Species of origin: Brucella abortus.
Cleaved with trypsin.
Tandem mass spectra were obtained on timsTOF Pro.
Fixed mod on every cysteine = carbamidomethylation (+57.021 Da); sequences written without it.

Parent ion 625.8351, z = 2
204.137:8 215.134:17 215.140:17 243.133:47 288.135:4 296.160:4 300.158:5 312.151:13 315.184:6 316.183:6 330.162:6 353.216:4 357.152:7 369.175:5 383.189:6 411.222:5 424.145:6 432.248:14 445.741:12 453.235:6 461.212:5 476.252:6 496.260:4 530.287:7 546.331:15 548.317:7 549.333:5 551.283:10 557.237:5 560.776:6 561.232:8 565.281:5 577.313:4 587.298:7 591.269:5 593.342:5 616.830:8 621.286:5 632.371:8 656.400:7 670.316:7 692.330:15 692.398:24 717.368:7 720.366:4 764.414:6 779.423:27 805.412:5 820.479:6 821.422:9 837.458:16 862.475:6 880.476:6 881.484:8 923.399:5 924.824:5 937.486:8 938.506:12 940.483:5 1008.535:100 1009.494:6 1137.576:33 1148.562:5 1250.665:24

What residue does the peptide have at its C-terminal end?
Lysine, K.

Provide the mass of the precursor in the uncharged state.
(m/z − 1.00728) × 2 = 1249.656 Da.

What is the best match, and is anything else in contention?
IEAGTSFLDIGK
Certainty: 99%
Runners-up: n/a

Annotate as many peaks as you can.
204.137 -> y2, 432.248 -> y4, 692.398 -> y6, 779.423 -> y7, 880.476 -> y8, 937.486 -> y9, 1008.535 -> y10, 1137.576 -> y11, 243.133 -> b2, 862.475 -> y8-H2O, 496.260 -> y10-NH3 2+, 560.776 -> y11-NH3 2+, 296.160 -> b3-H2O, 215.140 -> a2, 616.830 -> prec-H2O 2+, 1250.665 -> prec